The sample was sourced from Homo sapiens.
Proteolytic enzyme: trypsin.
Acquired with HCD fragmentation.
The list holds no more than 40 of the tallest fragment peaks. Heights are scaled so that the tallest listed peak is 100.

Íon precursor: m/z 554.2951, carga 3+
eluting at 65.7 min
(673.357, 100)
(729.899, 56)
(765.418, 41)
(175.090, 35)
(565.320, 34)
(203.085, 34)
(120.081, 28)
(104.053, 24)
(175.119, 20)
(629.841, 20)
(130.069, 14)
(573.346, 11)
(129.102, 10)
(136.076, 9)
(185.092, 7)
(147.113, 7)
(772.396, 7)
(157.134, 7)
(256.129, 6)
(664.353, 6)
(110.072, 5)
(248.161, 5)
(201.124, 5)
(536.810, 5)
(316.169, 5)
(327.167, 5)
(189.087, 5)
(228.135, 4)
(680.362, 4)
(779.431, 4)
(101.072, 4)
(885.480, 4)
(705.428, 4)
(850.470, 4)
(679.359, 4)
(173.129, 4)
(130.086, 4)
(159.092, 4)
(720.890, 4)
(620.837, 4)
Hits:
1) MAISEGGLLTDEIRR, probability 99%
Formula: C69H121N21O24S | Calculated monoisotopic mass: 1659.8614 Da | Precursor mass error: +1.2 ppm | Matched intensity: 75% | Bond coverage: 8 of 14 | From protein: TBC1 domain family member 20 (TBC1D20, Q96BZ9) | Order not shown by the fragments: G7-D11, E12-R14
Peaks accounted for: 175.119 = y1 | 573.346 = y4 | 536.810 = y9 2+ | 565.320 = y10 2+ | 629.841 = y11 2+ | 673.357 = y12 2+ | 729.899 = y13 2+ | 765.418 = y14 2+ | 203.085 = b2 | 316.169 = b3 | 772.396 = y6-NH3 | 885.480 = y7-NH3 | 620.837 = y11-H2O 2+ | 664.353 = y12-H2O 2+ | 720.890 = y13-H2O 2+ | 175.090 = a2 | 173.129 = internal IS-CO | 201.124 = internal IS | 228.135 = internal GGL | 104.053 = imm(M)